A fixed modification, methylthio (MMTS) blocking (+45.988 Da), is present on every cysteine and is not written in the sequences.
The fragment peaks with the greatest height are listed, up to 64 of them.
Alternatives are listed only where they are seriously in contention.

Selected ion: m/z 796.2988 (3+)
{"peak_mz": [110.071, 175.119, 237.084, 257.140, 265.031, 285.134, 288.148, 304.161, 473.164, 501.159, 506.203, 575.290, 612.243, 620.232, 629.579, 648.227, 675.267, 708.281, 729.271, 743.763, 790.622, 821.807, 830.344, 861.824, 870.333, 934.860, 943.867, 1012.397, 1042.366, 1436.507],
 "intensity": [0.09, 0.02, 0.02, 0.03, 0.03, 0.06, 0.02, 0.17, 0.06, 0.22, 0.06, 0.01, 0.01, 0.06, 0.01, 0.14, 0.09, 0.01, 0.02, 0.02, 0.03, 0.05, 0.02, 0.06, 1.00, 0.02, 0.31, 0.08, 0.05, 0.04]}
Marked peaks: 870.333 is y15++; 943.867 is y16++; 501.159 is b4; 304.161 is y2; 648.227 is b5; 110.071 is imm(H); 675.267 is y17+++; 1012.397 is y17++; 620.232 is a5; 285.134 is internal HF; 506.203 is y8++; 473.164 is a4; 861.824 is y15-NH3++; 821.807 is y14++; 1042.366 is b18++; 257.140 is internal HF-CO; 265.031 is b2; 790.622 is precursor-NH3+++; 288.148 is y4++; 175.119 is y1; 934.860 is y16-H2O++; 743.763 is y12++; 575.290 is y4; 612.243 is y10++
Best match: DCVHFPGVCNPDATCDRDER
Confidence in the match: 99%
Lower-ranked matches: none
Modified residues: only the fixed ones; Calculated monoisotopic mass: 2385.8727 Da; Share of listed intensity explained: 96%; Bond coverage: 11 of 19; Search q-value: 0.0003; Observed mass: 2385.875 Da

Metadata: Sampled organism(s): Heligmosomoides polygyrus bakeri. Experimental condition: material: excretory-secretory products; time: L4 stage (6 days post infection). Proteolysis: trypsin. The mass spectrometer used for acquisition was LTQ Orbitrap Elite.